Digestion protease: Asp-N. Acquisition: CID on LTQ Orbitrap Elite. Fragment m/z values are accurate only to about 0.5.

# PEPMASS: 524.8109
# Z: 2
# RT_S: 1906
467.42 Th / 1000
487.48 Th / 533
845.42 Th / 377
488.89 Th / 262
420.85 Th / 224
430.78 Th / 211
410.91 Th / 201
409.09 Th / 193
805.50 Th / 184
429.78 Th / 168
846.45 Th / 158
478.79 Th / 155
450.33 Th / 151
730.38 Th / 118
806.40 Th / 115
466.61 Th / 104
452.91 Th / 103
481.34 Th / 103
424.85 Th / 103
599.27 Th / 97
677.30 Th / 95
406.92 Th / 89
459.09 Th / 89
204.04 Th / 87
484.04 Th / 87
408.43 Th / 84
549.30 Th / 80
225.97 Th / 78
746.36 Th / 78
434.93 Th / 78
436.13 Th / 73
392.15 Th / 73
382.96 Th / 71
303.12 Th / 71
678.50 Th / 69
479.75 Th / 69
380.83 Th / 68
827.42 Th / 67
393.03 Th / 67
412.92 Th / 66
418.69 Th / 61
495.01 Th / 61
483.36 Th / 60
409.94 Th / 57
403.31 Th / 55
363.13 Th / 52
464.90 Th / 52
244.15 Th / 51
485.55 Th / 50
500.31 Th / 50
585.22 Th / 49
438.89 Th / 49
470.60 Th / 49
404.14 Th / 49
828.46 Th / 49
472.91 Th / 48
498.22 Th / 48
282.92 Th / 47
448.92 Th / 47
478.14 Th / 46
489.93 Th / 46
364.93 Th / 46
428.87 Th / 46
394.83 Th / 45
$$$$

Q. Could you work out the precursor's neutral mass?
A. Result 1047.607 Da; calc: (m/z − 1.00728) × 2.

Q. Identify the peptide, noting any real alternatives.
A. DKKQVFVKG
Confidence: 0.99

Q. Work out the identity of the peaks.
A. 204.04 [y2] | 225.97 [b2-H2O] | 244.15 [b2] | 303.12 [y3] | 450.33 [y4] | 467.42 [y8^2+] | 487.48 [b8^2+] | 500.31 [b4] | 549.30 [y5] | 599.27 [b5] | 677.30 [y6] | 746.36 [b6] | 805.50 [y7] | 806.40 [y7 isotope] | 827.42 [b7-H2O] | 845.42 [b7] | 846.45 [b7 isotope]

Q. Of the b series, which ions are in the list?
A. b2, b4, b5, b6, b7 and b8.